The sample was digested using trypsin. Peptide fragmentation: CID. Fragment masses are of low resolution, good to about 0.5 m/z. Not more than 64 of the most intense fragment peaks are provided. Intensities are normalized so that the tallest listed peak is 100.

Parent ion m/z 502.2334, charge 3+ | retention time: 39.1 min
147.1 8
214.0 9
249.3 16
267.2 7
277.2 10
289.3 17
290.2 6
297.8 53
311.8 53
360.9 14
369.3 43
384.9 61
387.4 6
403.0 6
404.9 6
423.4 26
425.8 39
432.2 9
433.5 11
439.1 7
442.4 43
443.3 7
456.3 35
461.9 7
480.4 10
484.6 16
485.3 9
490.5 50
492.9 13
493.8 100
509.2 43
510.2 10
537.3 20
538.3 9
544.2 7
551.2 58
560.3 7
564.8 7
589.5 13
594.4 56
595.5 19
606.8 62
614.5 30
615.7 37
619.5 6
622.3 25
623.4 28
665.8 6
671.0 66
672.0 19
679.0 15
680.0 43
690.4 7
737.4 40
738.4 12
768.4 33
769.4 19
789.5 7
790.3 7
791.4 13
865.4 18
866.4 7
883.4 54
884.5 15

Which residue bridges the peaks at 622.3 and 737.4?
The observed gap, 115.1, agrees with the residue mass of aspartate (D), 115.0.

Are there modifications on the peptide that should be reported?
Affirmative: propionamide on C7.

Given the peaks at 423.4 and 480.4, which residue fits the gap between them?
gap=57.0; residue=glycine (G); residue mass=57.0

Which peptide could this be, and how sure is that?
1. HEQNIDC(pam)GGGYIK [0.90]

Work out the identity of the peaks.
[(147.1, "y1"), (267.2, "b2"), (297.8, "y6^2"), (311.8, "b5^2"), (369.3, "b6^2"), (384.9, "y7^2"), (423.4, "y3"), (442.4, "y8^2"), (456.3, "b7^2"), (480.4, "y4"), (484.6, "b8^2"), (509.2, "b4"), (510.2, "b4+i"), (537.3, "y5"), (538.3, "y5+i"), (594.4, "y6"), (595.5, "y6+i"), (622.3, "b5"), (623.4, "b11^2"), (671.0, "b12-H2O^2"), (680.0, "b12^2"), (737.4, "b6"), (738.4, "b6+i"), (768.4, "y7"), (769.4, "y7+i"), (865.4, "y8-H2O"), (883.4, "y8"), (884.5, "y8+i")]

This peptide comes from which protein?
Calreticulin (CGI_10015917, K1Q4S7), residues 198 to 210; the same sequence is also encoded elsewhere (other genes: 4).

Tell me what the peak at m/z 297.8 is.
That peak, m/z 297.8, is y6^2: the last 6 residues (GGGYIK), charge 2+.

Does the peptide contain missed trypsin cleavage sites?
Zero missed sites.

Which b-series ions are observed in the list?
b2, b4, b5, b6, b7, b8, b11 and b12.